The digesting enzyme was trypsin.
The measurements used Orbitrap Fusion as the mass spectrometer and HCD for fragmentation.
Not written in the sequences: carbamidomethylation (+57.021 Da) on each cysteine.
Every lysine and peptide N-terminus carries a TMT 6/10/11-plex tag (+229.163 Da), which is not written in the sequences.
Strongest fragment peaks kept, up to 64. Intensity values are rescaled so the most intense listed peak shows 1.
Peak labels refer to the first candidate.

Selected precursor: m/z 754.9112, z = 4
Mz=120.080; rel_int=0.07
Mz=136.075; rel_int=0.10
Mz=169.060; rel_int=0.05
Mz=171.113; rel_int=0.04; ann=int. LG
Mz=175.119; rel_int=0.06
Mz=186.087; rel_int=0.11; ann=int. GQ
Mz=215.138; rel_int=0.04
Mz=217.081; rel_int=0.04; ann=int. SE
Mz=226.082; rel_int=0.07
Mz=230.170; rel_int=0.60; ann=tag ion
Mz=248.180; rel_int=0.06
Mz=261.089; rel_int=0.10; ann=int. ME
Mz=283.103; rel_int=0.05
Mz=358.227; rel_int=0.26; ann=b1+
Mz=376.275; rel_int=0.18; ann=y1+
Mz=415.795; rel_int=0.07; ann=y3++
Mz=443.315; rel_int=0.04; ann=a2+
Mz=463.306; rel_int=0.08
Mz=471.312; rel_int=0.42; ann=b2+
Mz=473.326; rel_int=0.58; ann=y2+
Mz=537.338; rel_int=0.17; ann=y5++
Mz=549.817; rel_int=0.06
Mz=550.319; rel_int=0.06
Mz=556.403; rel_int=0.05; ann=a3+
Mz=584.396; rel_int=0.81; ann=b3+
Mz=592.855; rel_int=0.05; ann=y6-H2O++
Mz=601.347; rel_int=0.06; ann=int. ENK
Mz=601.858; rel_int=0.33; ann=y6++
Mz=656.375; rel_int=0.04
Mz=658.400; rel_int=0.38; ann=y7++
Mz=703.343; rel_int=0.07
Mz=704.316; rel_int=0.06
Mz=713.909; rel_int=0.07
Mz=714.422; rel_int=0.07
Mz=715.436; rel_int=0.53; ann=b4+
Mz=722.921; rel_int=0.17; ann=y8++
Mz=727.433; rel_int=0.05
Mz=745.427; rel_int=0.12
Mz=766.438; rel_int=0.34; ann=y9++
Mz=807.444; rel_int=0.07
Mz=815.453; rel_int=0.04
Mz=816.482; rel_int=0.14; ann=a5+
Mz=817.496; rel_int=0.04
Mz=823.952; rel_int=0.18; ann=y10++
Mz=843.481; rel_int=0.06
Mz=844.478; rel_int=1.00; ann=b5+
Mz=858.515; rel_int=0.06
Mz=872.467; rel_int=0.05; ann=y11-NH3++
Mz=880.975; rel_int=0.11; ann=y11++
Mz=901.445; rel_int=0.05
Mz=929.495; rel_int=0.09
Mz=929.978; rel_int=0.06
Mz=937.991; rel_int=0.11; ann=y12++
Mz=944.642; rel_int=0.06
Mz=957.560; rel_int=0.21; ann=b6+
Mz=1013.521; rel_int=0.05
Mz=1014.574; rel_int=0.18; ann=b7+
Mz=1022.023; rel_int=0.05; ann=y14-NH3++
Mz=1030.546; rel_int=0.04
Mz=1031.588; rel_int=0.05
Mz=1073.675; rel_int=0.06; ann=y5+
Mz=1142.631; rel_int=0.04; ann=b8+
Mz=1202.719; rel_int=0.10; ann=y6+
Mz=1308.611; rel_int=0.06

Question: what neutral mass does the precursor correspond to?
A neutral mass of 3015.616 Da follows from (m/z − 1.00728) × 4.

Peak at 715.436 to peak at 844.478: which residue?
The spacing comes out at 129.042. That corresponds to glutamate (E), residue mass 129.043.

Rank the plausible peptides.
QLLMELGQNNDSEIEENKPK (confidence 99%)

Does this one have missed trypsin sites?
The peptide contains none.

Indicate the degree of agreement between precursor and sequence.
Error +0.1 ppm vs. calculated m/z 754.9112.